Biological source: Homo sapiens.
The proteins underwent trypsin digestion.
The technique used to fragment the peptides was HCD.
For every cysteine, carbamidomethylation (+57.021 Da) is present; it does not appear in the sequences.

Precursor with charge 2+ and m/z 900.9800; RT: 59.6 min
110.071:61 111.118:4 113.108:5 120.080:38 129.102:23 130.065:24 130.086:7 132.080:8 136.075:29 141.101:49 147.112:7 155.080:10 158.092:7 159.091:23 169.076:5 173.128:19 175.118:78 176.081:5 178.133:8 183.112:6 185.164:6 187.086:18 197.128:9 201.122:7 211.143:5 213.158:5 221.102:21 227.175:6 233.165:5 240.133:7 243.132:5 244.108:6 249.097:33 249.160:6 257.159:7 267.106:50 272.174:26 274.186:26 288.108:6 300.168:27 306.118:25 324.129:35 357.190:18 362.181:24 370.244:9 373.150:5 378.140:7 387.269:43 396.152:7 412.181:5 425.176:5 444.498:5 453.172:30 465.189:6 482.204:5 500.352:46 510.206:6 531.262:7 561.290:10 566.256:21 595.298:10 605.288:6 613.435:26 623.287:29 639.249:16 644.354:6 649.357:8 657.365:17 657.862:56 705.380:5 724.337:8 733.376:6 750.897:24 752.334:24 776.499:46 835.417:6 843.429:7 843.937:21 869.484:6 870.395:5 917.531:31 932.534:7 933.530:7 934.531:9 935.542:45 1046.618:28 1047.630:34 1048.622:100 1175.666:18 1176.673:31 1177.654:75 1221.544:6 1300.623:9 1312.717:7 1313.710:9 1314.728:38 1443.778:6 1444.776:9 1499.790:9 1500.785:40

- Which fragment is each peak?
  175.12 is y1, 274.19 is y2, 387.27 is y3, 500.35 is y4, 613.44 is y5, 776.50 is y6, 300.17 is b2, 357.19 is b3, 623.29 is b5, 752.33 is b6, 158.09 is y1-NH3, 257.16 is y2-NH3, 370.24 is y3-NH3, 649.36 is y10-H2O^2, 835.42 is y13-H2O^2, 272.17 is a2, 595.30 is a5, 724.34 is a6, 306.12 is internal GEH-H2O, 324.13 is internal GEH, 373.15 is internal WGE, 378.14 is internal EHE-H2O, 396.15 is internal EHE, 453.17 is internal GEHE, 510.21 is internal WGEH, 110.07 is immonium H, 136.08 is immonium Y, 159.09 is immonium W

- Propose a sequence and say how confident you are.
  IWGEHEICYLLLVR
Certainty: 90%